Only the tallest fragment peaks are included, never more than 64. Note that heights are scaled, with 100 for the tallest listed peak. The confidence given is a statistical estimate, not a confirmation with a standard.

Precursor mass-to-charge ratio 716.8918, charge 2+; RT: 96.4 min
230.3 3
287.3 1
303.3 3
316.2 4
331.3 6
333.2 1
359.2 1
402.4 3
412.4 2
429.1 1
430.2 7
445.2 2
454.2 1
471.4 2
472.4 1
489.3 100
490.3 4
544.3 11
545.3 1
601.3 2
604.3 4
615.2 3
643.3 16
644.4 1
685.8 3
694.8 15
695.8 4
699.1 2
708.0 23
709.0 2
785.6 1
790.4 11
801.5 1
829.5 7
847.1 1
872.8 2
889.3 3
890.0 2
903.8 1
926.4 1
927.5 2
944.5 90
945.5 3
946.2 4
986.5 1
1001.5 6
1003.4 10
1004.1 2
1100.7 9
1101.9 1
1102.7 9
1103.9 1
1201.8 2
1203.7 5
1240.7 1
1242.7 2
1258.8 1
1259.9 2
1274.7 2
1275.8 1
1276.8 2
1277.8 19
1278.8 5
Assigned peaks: a1 303.3, y3-NH3 316.2, b1 331.3, y3 333.2, a2 402.4, b2-H2O 412.4, b2 430.2, y5-H2O 471.4, y5 489.3, y5 isotope 490.3, b3 544.3, b3 isotope 545.3, y6 604.3, b4 643.3, b4 isotope 644.4, precursor-H2O++ 708.0, y7 790.4, b5 829.5, y8 889.3, b6-NH3 927.5, b6 944.5, b6 isotope 945.5, b7 1001.5, y9 1003.4, b8 1100.7, y10 1102.7
First choice: (tmt)-TVNVWDGVTGR (very strong)
PTMs: a TMT 6/10/11-plex tag on the N-terminus
Formula: C60[13C]4H102N17[15N]O19
Error: +1.2 ppm
Intensity explained: 76%
Bond coverage: 8 of 10
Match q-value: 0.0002
Protein's organism: Paratrimastix pyriformis
Neutral mass: 1431.769 Da
Residues whose order the peaks leave open: T9-R11

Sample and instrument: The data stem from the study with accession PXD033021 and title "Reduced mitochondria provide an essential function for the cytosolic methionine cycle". This one is from Paratrimastix pyriformis. Conditions of this sample: material: cells; tmt channels: differential centrifugation subcellular fractions (LOPIT). Proteolytic enzyme: trypsin. Instrument used: Orbitrap Fusion. Fragmentation used: CID. Fragments were measured at unit resolution, so match them within 0.5 m/z.